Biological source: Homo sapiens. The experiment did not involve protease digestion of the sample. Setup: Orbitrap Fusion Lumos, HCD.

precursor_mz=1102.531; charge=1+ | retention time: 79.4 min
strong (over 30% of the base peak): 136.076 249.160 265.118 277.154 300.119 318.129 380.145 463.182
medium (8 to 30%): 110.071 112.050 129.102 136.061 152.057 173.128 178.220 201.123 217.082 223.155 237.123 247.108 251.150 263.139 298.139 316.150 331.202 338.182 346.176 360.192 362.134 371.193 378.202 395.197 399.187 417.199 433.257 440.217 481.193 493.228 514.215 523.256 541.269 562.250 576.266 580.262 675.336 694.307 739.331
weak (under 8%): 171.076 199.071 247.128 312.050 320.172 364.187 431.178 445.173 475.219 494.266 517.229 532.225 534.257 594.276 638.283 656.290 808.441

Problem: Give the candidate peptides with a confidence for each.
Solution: YLYTDTVDL
Assignment confidence: 0.98

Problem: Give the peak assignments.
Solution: immonium Y at 136.076, y2+ at 247.128, a2+ at 249.160, b2+ at 277.154, internal-DTV-H2O at 298.139, internal-TDT-H2O at 300.119, internal-DTV at 316.150, internal-TDT at 318.129, internal-LYT-H2O at 360.192, internal-YTD-H2O at 362.134, internal-LYT at 378.202, internal-YTD at 380.145, internal-TDTV at 417.199, internal-DTVD at 431.178, b3+ at 440.217, internal-YTDT at 481.193, internal-LYTD at 493.228, b4-H2O+ at 523.256, b4+ at 541.269, b5-H2O+ at 638.283, b5+ at 656.290, b6-H2O+ at 739.331

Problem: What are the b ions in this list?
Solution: b2, b3, b4 and b5.

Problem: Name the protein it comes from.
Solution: RCC1 and BTB domain-containing protein 1 (RCBTB1, Q8NDN9), residues 427 to 435.

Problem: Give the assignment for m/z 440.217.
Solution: At m/z 440.217 the ion is b3+, which denotes the first 3 residues (YLY), charge 1+.